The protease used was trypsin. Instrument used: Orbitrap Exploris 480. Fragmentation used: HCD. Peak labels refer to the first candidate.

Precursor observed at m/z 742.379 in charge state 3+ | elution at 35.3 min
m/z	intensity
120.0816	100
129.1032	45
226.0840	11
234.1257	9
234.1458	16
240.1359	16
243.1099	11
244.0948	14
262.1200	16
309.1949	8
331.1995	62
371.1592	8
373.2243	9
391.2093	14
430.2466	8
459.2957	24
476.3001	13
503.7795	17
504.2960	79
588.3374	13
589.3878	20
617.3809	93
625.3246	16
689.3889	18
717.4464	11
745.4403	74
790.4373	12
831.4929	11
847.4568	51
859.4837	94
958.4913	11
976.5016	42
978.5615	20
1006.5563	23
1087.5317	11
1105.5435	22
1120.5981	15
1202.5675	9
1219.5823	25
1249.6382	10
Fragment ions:
- y2, 234.15
- y3, 331.20
- y4, 459.30
- y5, 588.34
- y6, 689.39
- y7, 790.44
- y8, 847.46
- y9, 976.50
- y10, 1105.54
- y11, 1219.58
- b3, 391.21
- b4, 504.30
- b5, 617.38
- b5(2+), 309.19
- b6, 745.44
- b6(2+), 373.22
- b7, 859.48
- b7(2+), 430.25
- b8, 1006.56
- b8(2+), 503.78
- b9, 1120.60
- b10, 1249.64
- b10(2+), 625.32
- y1-H2O, 129.10
- y9-H2O, 958.49
- y10-H2O, 1087.53
- y11-NH3, 1202.57
- a4, 476.30
- a5, 589.39
- a6, 717.45
- a7, 831.49
- a8, 978.56
- internal NE-H2O, 226.08
- internal NF-CO, 234.13
- internal QN, 243.11
- internal NE, 244.09
- internal NF, 262.12
- F immonium, 120.08
Rank 1: RAYLLQNFNEEGTTEKPSK 0.99
Modified residues: none | Intensity explained: 98% | Bonds covered: 15 of 18 | Precursor neutral mass: 2224.115 Da | Termini: one end was not made by the enzyme | Residues whose order the peaks leave open: R1-Y3, S18-K19